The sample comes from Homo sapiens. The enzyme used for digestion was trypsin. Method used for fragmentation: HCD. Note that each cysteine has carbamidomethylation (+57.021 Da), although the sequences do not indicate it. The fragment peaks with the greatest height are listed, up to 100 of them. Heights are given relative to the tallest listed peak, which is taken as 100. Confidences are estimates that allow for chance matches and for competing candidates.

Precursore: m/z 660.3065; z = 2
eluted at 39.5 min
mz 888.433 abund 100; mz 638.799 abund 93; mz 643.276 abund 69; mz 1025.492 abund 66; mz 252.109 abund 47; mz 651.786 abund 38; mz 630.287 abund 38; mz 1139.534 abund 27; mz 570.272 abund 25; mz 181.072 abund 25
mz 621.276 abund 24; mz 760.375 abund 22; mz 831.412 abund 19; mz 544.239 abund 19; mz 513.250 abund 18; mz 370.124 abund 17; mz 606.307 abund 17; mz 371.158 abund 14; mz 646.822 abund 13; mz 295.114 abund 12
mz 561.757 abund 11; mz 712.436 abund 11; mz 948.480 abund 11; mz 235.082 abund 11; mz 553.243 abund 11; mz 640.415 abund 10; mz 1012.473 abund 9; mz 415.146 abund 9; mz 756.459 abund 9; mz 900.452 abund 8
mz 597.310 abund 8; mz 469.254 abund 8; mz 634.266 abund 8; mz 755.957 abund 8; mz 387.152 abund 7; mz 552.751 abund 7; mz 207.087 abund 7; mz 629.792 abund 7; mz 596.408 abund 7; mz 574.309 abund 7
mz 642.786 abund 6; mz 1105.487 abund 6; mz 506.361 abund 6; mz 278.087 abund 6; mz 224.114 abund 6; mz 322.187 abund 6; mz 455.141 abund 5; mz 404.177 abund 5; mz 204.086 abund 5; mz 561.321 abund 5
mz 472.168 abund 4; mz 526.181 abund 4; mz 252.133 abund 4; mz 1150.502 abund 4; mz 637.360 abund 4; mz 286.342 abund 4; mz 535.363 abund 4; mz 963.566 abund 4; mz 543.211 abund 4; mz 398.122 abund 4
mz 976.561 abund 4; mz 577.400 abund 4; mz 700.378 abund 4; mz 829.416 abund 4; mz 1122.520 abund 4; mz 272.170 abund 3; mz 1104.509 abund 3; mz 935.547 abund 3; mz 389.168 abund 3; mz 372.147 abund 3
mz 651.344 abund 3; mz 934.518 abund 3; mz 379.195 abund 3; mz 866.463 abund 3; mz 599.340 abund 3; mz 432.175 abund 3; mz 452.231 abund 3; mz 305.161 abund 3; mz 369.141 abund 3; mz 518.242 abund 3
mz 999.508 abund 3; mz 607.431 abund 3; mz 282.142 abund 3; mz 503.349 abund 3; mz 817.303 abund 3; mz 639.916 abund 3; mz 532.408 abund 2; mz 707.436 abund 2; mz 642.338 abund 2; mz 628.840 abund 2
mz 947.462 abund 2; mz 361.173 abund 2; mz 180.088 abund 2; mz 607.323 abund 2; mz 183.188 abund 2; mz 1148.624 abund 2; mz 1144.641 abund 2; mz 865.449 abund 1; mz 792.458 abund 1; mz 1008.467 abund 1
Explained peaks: 181.072 -> b1 | 278.087 -> b2-17 | 295.114 -> b2 | 305.161 -> y2-17 | 322.187 -> y2 | 404.177 -> a3 | 415.146 -> b3-17 | 432.175 -> b3 | 452.231 -> y3-17 | 469.254 -> y3 | 472.168 -> b4-17 | 513.250 -> y8^2+ | 561.757 -> y9-17^2+ | 570.272 -> y9^2+ | 597.310 -> y4 | 651.786 -> precursor-17^2+ | 760.375 -> y5 | 831.412 -> y6 | 888.433 -> y7 | 1008.467 -> y8-17 | 1025.492 -> y8 | 1139.534 -> y9
Rank 1: [Carbamyl]-HNHGAYQFFR
Probability: 0.99
Mods: carbamylation on the N-terminus | Chemical formula: C60H78N20O15 | Calculated monoisotopic mass: 1318.5956 Da | Organism: Homo sapiens | Precursor neutral mass: 1318.598 Da